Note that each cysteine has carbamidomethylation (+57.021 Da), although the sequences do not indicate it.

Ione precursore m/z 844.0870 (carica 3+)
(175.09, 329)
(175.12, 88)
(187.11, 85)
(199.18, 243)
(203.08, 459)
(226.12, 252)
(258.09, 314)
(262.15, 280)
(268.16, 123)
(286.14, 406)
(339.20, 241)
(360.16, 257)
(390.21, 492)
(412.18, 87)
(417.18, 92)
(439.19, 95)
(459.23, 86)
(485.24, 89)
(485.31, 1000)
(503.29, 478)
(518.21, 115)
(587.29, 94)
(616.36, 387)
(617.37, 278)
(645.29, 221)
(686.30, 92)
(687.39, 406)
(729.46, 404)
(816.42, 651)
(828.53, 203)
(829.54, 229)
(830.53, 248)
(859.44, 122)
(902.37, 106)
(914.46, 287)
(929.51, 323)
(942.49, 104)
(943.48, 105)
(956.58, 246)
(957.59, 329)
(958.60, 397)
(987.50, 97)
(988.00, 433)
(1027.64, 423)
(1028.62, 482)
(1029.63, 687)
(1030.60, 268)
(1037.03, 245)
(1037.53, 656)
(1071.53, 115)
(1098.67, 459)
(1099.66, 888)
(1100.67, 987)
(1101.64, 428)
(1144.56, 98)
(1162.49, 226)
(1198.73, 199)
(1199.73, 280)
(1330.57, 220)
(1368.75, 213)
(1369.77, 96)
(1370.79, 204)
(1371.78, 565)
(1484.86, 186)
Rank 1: LDMVGEPCPYPAVATLEAMPQLK (confidence 0.90)
Mods: only the fixed ones
Formula: C112H180N26O34S3
Precursor mass error: +2.9 ppm
Bonds covered: 10 of 22
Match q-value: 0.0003
Protein: Putative sulfur carrier protein YedF (yedF, P0AA33)
Taxon: Escherichia coli
Observed mass: 2529.239 Da
Stretches of unproven order: L1-M3, G5-E6, P7-C8, P9-Y10, P11-A12, V13-T15, A18-M19, P20-K23
Fragment ions: y4 at 485.31, y6 at 687.39, y7 at 816.42, y8 at 929.51, y13 at 1368.75, y17(2+) at 943.48, b3 at 360.16, b4 at 459.23, b6 at 645.29, b8 at 902.37, b10 at 1162.49, b12 at 1330.57
Looks chimeric with: AMLGDVAAQVLLLQSR [z=2] - y1 at 175.12, b2 at 203.08, y2 at 262.15, y3 at 390.21, y4 at 503.29, b6 at 587.29, y6 at 729.46, y7 at 828.53, y8 at 956.58, y13 at 1369.77

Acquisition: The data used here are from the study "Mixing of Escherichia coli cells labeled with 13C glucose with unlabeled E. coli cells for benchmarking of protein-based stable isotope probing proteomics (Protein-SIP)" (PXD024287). Sample source (organism): Escherichia coli. Proteins were cut into peptides with trypsin. For these measurements the instrument was Q Exactive Plus and fragmentation was done by HCD.